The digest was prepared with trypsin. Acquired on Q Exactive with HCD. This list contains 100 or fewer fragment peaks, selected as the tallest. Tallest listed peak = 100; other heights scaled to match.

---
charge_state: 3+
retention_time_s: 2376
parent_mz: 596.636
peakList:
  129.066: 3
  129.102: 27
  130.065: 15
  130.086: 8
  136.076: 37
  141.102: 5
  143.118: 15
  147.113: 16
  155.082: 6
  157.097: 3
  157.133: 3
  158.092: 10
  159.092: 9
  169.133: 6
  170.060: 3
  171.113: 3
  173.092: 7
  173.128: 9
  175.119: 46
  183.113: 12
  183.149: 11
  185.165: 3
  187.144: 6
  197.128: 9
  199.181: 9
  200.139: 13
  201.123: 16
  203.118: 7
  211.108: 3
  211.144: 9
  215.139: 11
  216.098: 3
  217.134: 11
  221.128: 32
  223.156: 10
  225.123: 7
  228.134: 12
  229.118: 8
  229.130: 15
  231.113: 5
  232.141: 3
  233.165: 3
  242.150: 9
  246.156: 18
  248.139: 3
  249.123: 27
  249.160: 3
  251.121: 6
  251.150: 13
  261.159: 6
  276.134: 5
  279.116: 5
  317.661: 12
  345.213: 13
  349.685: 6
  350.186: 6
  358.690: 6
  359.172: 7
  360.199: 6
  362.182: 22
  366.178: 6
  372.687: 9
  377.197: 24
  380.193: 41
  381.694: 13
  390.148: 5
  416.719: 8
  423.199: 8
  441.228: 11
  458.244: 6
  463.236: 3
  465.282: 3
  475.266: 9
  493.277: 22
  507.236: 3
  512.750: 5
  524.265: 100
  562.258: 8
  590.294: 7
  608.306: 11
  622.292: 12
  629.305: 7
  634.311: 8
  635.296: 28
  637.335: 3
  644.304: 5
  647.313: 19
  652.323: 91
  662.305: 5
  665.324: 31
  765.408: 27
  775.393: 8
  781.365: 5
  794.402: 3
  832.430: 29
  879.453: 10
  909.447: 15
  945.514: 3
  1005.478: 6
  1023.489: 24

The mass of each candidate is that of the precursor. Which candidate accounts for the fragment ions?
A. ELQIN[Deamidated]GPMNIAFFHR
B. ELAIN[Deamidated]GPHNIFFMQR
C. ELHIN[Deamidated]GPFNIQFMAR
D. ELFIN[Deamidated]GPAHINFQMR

ELHIN[Deamidated]GPFNIQFMAR, listed as C. Compare the matched b and y ions: 1 for A, 1 for B, 14 for C and 1 for D.

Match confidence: almost certain, 99%
Explained peaks: 524.265 y4+; 652.323 y5+; 175.119 y1+; 380.193 b3+; 665.324 b6+; 635.296 y5-NH3+; 765.408 y6+; 1023.489 b9+; 377.197 y3+; 362.182 b3-H2O+; 493.277 b4+; 647.313 b6-H2O+; 246.156 y2+; 201.123 int. IN[Deamidated]-CO; 909.447 b8+; 229.130 y2-NH3+; 200.139 int. NI-CO; 381.694 b7++; 251.150 int. LH; 228.134 int. NI; 608.306 b5+; 215.139 a2+; 879.453 y7+; 158.092 y1-NH3+; 223.156 int. LH-CO; 242.150 int. IQ; 475.266 b4-H2O+; 372.687 b7-H2O++; 423.199 int. HIN[Deamidated]G; 229.118 int. IN[Deamidated]; 359.172 int. PFN; 590.294 b5-H2O+; 225.123 b2-H2O+; 1005.478 b9-H2O+; 251.121 int. FM-CO; 155.082 int. GP; 366.178 int. HIN[Deamidated]; 276.134 int. QF; 279.116 int. FM; 507.236 y4-NH3+; 248.139 int. QF-CO; 465.282 a4+; 637.335 a6+